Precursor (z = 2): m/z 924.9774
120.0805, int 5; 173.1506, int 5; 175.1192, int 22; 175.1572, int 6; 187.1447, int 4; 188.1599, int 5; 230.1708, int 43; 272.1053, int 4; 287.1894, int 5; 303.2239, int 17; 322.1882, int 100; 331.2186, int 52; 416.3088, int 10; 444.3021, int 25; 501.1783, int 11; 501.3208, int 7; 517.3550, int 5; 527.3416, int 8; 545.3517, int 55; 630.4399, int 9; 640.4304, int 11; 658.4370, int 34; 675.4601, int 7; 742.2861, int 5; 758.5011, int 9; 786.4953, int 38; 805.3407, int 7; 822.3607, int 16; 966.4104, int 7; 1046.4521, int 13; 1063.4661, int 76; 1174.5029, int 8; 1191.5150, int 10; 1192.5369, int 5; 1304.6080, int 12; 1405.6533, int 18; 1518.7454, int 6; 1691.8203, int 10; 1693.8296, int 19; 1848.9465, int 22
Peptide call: [TMT6plex]-TITLQPGSPC[Propionamide]NDFR (99%)
Modified residues: a TMT 6/10/11-plex tag on the N-terminus and propionamide on C10; Elemental formula: C77[13C]4H130N21[15N]O25S; Calculated mass: 1847.9403 Da; Precursor error: -0.0 ppm; Intensity explained: 87%; Source protein: Disintegrin and metalloproteinase domain-containing protein 10 (Adam10, O35598); Protein positions: 624-637; Observed mass: 1847.940 Da; Stretches of unproven order: G7-S8, P9-D12
Fragment ions: 120.0805 is imm(F) | 175.1192 is y1 | 230.1708 is intact tag | 272.1053 is internal-PC[Propionamide] | 303.2239 is a1 | 322.1882 is y2 | 331.2186 is b1 | 416.3088 is a2 | 444.3021 is b2 | 501.1783 is internal-PC[Propionamide]ND | 517.3550 is a3 | 527.3416 is b3-H2O | 545.3517 is b3 | 630.4399 is a4 | 640.4304 is b4-H2O | 658.4370 is b4 | 758.5011 is a5 | 786.4953 is b5 | 805.3407 is y6-NH3 | 822.3607 is y6 | 966.4104 is y8 | 1063.4661 is y9 | 1174.5029 is y10-NH3 | 1191.5150 is y10 | 1304.6080 is y11 | 1405.6533 is y12 | 1518.7454 is y13 | 1848.9465 is prec

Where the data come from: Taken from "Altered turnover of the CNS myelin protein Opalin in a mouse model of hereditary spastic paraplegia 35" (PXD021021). Organism of origin: Mus musculus. Conditions of this sample: material: brain myelin; mixed conditions: wild type and FA2H knockout at 6, 13 and 17 months. The digest was prepared with trypsin. These spectra were measured on LTQ Orbitrap Velos. Charge deconvolution was applied to those fragments whose charge was readable.